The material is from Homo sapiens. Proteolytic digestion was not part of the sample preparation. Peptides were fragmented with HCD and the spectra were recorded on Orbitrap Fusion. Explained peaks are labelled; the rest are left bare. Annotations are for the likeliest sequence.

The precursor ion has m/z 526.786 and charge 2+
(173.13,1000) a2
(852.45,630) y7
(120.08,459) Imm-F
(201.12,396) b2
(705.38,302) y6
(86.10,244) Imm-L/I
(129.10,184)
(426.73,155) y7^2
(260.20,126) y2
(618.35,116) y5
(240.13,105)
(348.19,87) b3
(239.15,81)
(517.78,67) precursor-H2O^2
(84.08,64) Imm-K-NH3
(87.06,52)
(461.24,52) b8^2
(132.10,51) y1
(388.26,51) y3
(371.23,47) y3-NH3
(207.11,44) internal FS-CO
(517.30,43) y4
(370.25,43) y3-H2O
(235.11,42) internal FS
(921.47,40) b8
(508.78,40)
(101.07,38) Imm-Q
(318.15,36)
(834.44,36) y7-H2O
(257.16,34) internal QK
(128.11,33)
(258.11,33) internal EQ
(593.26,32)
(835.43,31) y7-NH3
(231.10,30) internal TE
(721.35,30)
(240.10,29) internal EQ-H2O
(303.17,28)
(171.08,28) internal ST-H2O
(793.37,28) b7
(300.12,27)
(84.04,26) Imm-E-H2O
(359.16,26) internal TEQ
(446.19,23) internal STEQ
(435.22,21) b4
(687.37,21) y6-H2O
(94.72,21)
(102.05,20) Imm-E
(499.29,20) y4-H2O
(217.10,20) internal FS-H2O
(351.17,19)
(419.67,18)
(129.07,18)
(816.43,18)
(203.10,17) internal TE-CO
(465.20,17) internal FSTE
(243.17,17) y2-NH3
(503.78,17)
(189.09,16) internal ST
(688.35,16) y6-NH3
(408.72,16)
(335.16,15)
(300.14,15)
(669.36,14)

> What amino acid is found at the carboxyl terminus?
Leucine or isoleucine (L/I).

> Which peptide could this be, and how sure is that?
1. SLFSTEQKL | very high

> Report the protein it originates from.
MORC family CW-type zinc finger protein 3 (MORC3, Q14149), residues 173 to 181.